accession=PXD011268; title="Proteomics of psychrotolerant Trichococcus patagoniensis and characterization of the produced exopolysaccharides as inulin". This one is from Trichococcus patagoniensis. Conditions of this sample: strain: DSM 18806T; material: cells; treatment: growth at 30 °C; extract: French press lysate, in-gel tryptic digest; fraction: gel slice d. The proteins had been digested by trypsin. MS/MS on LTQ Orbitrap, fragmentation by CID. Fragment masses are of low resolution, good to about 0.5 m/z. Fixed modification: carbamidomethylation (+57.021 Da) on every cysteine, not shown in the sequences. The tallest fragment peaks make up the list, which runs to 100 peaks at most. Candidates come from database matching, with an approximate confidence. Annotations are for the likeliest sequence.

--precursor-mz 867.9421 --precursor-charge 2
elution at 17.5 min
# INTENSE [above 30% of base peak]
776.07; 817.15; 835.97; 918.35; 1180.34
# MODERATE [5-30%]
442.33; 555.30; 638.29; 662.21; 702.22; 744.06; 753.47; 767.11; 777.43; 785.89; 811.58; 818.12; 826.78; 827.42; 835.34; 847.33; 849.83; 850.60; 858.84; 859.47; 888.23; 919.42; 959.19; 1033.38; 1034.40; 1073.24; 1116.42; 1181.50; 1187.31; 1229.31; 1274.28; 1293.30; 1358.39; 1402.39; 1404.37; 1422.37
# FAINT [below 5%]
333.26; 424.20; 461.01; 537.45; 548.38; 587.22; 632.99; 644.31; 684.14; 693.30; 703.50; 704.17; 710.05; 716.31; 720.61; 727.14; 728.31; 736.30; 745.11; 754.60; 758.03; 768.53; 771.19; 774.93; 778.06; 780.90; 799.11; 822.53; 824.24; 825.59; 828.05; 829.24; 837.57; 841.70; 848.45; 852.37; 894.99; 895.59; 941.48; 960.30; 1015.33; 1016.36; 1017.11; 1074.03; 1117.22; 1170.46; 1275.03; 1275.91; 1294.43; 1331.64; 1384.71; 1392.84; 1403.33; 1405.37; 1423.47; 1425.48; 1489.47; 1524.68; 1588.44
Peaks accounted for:
461.01 y5
662.21 y7
776.07 y8
847.33 y9
918.35 y10
1033.38 y11
1180.34 y12
1293.30 y13
1422.37 y14
555.30 b5
702.22 b6
817.15 b7
888.23 b8
959.19 b9
1073.24 b10
1187.31 b11
1274.28 b12
1402.39 b14
1489.47 b15
1588.44 b16
1015.33 y11-H2O
1404.37 y14-H2O
684.14 b6-H2O
858.84 prec-H2O²⁺
818.12 b7 isotope
848.45 y9 isotope
919.42 y10 isotope
960.30 b9 isotope
1034.40 y11 isotope
1181.50 y12 isotope
1294.43 y13 isotope
1403.33 b14 isotope
1423.47 y14 isotope
Suggested sequence: LAKEIM[+15.9949]DAANNSGASVK (0.99)
Modifications: oxidation on M6 | Molecular formula: C71H123N21O27S | Intensity explained: 54% | Bond coverage: 13 of 16 | Protein's organism: Trichococcus patagoniensis | Precursor neutral mass: 1733.870 Da